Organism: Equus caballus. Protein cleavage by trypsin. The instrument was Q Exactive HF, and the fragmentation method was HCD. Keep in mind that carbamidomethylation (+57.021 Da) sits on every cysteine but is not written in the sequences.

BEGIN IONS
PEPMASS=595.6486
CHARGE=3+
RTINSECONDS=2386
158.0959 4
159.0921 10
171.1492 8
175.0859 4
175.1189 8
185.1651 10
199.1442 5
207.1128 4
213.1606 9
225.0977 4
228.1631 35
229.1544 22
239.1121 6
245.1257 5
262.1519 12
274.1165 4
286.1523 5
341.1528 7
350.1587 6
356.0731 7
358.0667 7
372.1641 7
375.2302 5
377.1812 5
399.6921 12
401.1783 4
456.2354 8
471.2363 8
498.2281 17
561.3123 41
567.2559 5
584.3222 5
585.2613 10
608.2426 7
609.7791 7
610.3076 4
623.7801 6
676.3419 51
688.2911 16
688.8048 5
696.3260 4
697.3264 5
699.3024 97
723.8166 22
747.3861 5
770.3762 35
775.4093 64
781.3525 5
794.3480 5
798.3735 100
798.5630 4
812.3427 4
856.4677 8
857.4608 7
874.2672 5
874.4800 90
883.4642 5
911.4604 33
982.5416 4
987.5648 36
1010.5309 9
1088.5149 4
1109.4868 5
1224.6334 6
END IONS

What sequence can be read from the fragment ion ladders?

For the precursor at m/z 595.6486 in charge state 3+, the neutral mass is 1783.924 Da.

With water plus a proton (19.018) as the starting point, the y ladder from the C-terminus reads:
y1 175.1189: +156.1011 = R
y2 262.1519: +87.0330 = S
y3 375.2302: +113.0783 = L/I
y4 561.3123: +186.0821 = W
y5 676.3419: +115.0296 = D
y6 775.4093: +99.0674 = V
y7 874.4800: +99.0707 = V
y8 987.5648: +113.0848 = L/I
Last y ion to whole peptide (MH+): 797.37 = residues not identified by this step

b series, read from the N-terminus, beginning at a proton (1.007):
b2 286.1523: +285.1450 = a gap that may be E + R, or V + W (this step gives no order)
b4 498.2281: +212.0758 = a gap that may be D + P (this step gives no order)
b5 585.2613: +87.0332 = S
b6 699.3024: +114.0411 = N
b7 798.3735: +99.0711 = V
b8 911.4604: +113.0869 = L/I
b9 1010.5309: +99.0705 = V
b11 1224.6334: +214.1025 = a gap that may be D + V (this step gives no order)

Partial sequence: <gap 285.1450><gap 212.0758>SNVLVVDWLSR. Read L as L or I.

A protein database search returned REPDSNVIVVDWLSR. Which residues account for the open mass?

- RE: calculated 285.144, observed 285.1450
- PD: calculated 212.080, observed 212.0758
Calculated mass 1783.922 Da; observed 1783.924 Da.

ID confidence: 99%
Peaks accounted for: 159.0921: immonium W; 171.1492: VV-CO internal; 175.1189: y1; 185.1651: VI-CO internal; 199.1442: VV internal; 213.1606: VI internal; 245.1257: y2-NH3; 262.1519: y2; 286.1523: b2; 341.1528: b6-H2O++; 350.1587: b6++; 375.2302: y3; 399.6921: b7++; 456.2354: b8++; 498.2281: b4; 561.3123: y4; 567.2559: b5-H2O; 585.2613: b5; 676.3419: y5; 699.3024: b6; 770.3762: a7; 775.4093: y6; 781.3525: b7-NH3; 798.3735: b7; 856.4677: y7-H2O; 857.4608: y7-NH3; 874.4800: y7; 883.4642: a8; 911.4604: b8; 987.5648: y8; 1010.5309: b9; 1224.6334: b11